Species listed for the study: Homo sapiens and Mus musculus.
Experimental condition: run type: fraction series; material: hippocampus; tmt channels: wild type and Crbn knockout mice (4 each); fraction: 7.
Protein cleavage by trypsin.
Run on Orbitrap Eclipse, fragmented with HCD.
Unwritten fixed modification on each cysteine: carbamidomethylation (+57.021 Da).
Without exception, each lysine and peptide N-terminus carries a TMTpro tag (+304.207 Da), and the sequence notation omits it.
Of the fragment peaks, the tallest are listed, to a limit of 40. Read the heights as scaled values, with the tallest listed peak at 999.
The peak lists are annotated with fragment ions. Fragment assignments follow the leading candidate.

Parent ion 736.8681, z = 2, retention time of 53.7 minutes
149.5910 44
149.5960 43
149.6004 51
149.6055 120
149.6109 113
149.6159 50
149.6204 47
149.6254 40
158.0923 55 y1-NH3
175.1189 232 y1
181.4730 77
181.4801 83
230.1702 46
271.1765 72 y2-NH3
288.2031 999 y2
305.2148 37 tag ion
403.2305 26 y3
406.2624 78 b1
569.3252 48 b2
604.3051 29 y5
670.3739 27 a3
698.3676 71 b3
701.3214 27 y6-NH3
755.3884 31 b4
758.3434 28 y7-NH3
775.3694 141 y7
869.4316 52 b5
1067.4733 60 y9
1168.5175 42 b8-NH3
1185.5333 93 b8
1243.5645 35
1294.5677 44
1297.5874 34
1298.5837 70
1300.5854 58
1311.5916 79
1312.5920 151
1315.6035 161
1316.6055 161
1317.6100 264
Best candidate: TYEGNSNDIR, probability 0.99
Modified residues: only the fixed ones
Theoretical neutral mass: 1471.7228 Da
Precursor error: -0.8 ppm
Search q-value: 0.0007
Observed mass: 1471.722 Da
Peptide ends: one end was not made by the enzyme
Order not shown by the fragments: S6-N7